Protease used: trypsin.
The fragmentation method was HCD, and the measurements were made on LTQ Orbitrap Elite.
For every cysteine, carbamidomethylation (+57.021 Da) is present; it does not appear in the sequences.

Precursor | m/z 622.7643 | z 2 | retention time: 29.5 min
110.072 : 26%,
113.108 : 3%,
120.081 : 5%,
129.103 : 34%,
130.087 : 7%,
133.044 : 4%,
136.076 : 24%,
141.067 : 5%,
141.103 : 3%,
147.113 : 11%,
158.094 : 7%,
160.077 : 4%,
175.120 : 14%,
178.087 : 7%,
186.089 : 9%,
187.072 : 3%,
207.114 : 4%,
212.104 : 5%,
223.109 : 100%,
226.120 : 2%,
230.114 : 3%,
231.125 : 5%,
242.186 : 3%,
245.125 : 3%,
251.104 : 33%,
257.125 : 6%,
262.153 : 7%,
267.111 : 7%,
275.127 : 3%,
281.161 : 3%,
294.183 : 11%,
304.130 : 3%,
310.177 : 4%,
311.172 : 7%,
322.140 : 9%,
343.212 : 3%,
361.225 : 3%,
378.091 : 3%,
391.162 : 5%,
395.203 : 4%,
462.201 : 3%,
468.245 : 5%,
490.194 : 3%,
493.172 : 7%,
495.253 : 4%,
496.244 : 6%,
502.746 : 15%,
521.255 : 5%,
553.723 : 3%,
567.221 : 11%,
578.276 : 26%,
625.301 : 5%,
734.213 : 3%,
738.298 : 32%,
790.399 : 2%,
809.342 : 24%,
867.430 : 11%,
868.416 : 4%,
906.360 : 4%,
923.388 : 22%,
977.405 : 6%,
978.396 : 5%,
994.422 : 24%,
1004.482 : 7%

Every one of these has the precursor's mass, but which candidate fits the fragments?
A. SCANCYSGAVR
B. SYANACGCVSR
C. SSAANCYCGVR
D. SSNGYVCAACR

SYANACGCVSR (B). A count of matched b and y ions gives 1 for A, 12 for B, 1 for C and 1 for D.

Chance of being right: 0.99
Labelled peaks: 133.044 immonium C(cam); 136.076 immonium Y; 158.094 y1-NH3; 175.120 y1; 186.089 int. AN; 223.109 a2; 245.125 y2-NH3; 251.104 b2; 257.125 int. ANA; 262.153 y2; 304.130 b3-H2O; 322.140 b3; 343.212 y3-H2O; 361.225 y3; 378.091 int. CGC; 462.201 y8^2; 490.194 b5-NH3; 521.255 y4; 578.276 y5; 738.298 y6; 809.342 y7; 906.360 y8-NH3; 923.388 y8; 977.405 y9-NH3; 994.422 y9